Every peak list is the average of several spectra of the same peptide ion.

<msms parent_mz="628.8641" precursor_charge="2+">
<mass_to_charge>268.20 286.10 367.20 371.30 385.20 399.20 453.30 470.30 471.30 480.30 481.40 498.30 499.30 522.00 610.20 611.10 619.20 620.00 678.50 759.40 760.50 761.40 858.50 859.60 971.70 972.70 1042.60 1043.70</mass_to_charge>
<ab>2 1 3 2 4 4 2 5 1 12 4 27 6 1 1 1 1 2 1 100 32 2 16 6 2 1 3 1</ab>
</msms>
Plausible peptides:
  LTALVPSESAIR (probable)
Mods: none; Chemical formula: C55H97N15O18; Calculated monoisotopic mass: 1255.7136 Da; Share of listed intensity explained: 92%; Cleavages seen: 4 of 11
Ion assignments:
mz,ion
268.20,b3-H2O
371.30,a4
399.20,b4
470.30,a5
480.30,b5-H2O
481.40,b5-H2O+i
498.30,b5
499.30,b5+i
620.00,parent-H2O²⁺
759.40,y7
760.50,y7+i
858.50,y8
859.60,y8+i
971.70,y9
972.70,y9+i
1042.60,y10
1043.70,y10+i

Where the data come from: Derived from Rattus norvegicus. The spectra were recorded with CID fragmentation. Fragment tolerance: 0.5 m/z.